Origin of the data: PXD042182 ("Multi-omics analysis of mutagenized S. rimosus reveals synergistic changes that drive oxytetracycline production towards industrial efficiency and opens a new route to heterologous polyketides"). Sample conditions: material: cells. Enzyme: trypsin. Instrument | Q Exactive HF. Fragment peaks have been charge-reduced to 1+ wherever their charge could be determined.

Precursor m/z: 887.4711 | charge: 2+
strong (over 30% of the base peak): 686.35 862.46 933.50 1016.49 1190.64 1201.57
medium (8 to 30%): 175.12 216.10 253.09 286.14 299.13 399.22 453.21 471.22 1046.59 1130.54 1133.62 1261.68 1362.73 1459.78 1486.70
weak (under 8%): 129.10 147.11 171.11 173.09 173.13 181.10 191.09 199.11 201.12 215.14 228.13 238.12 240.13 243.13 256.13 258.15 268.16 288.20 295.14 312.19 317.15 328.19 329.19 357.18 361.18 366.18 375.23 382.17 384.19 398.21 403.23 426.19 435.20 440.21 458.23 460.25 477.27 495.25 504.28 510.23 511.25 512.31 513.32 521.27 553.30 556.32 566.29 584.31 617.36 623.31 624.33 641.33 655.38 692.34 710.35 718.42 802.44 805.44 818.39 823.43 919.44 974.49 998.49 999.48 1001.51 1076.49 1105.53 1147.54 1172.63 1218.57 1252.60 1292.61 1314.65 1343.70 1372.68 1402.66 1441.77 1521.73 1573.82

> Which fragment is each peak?
175.12 -> y1 +R, 403.23 -> y3 +LD, 504.28 -> y4 +T, 617.36 -> y5 +L, 718.42 -> y6 +T, 805.44 -> y7 +S, 862.46 -> y8 +G, 933.50 -> y9 +A, 1046.59 -> y10 +I, 1133.62 -> y11 +S, 1190.64 -> y12 +G, 1261.68 -> y13 +A, 1362.73 -> y14 +T, 1459.78 -> y15 +P, 1573.82 -> y17 +GG, 201.12 -> b2 +IS, 258.15 -> b3 +G, 584.31 -> b7, 641.33 -> b8 +G, 1172.63 -> y12-18, 1441.77 -> y15-18, 240.13 -> b3-18, 495.25 -> b6-18, 566.29 -> b7-18, 623.31 -> b8-18, 710.35 -> b9-18, 823.43 -> b10-18, 173.13 -> a2, 171.11 -> internal PT-28, 173.09 -> internal TA, 181.10 -> internal PT-18, 199.11 -> internal PT, 215.14 -> internal TL, 216.10 -> internal AGS, 299.13 -> internal SGGP, 317.15 -> internal TAGS

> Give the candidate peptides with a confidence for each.
ISGGPTAGSIAGSTLTLDR
Confidence: secure